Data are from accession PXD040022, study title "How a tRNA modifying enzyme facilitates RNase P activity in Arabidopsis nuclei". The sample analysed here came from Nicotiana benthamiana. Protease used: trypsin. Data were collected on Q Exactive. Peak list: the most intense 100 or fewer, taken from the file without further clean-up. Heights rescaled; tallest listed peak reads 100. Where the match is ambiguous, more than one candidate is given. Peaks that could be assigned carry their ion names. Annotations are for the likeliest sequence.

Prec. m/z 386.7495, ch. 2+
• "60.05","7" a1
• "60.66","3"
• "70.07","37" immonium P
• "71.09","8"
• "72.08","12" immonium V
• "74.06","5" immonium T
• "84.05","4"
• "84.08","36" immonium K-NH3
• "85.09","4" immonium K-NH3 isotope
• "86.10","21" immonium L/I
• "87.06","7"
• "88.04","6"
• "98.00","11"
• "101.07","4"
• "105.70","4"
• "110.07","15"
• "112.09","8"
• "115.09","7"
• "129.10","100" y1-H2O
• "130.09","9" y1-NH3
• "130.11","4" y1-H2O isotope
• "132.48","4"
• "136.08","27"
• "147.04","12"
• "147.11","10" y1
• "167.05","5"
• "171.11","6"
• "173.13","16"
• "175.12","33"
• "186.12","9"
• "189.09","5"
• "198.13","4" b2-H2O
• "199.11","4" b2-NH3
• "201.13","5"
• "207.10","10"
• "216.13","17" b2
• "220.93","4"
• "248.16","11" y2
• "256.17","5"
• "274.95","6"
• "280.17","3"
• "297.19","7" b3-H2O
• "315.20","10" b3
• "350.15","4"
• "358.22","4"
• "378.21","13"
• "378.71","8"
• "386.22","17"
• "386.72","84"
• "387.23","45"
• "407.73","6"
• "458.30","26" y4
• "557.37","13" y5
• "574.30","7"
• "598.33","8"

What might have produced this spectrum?
SKVPLTK - strong, 95%

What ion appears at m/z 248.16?
The peak at m/z 248.16 is assigned to y2, which represents the last 2 residues (TK), charge 1+.

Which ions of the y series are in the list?
y1, y2, y4 and y5.

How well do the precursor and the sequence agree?
theoretical_mz=386.7500; error=-1.3 ppm.